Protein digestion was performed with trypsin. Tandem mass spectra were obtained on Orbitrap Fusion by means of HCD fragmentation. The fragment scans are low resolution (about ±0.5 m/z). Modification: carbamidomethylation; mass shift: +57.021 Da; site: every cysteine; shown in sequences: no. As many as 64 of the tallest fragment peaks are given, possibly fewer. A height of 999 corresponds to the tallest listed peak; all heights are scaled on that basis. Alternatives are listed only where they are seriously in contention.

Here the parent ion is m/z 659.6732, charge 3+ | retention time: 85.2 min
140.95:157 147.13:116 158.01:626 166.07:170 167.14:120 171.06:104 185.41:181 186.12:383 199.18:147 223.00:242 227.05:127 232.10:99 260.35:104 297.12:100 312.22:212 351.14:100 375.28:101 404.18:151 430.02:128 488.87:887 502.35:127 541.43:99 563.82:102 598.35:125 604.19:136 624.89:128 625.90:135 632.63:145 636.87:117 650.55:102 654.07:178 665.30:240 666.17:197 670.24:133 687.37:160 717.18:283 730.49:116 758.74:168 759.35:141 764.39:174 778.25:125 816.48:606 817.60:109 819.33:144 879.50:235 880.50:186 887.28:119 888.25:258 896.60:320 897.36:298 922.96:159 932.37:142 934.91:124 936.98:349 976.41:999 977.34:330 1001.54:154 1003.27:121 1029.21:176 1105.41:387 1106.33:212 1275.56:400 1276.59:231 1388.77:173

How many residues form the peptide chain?
Its length is 17 residues.

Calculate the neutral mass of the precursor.
The calculation (m/z − 1.00728) × 3 returns 1975.998 Da.

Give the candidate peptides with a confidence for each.
- NACDKLGLEPDVYELLK (prob. 0.99)

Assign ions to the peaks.
y1 = 147.13 | a2 = 158.01 | b2 = 186.12 | y8 2+ = 488.87 | y4 = 502.35 | b11-H2O 2+ or y15 3+ = 598.35 | y5 = 665.30 | y13 2+ = 758.74 | y6 = 764.39 | y14 2+ = 816.48 | y7 = 879.50 | y15 2+ = 896.60 | y16-H2O 2+ = 922.96 | y16 2+ = 932.37 | y8 = 976.41 | y8 13C = 977.34 | b9 = 1001.54 | y9 = 1105.41 | y9 13C = 1106.33 | y11 = 1275.56 | y11 13C = 1276.59 | y12 = 1388.77

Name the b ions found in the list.
b2 and b9.

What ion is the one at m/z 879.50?
The ion y7 accounts for m/z 879.50: the last 7 residues (DVYELLK), charge 1+.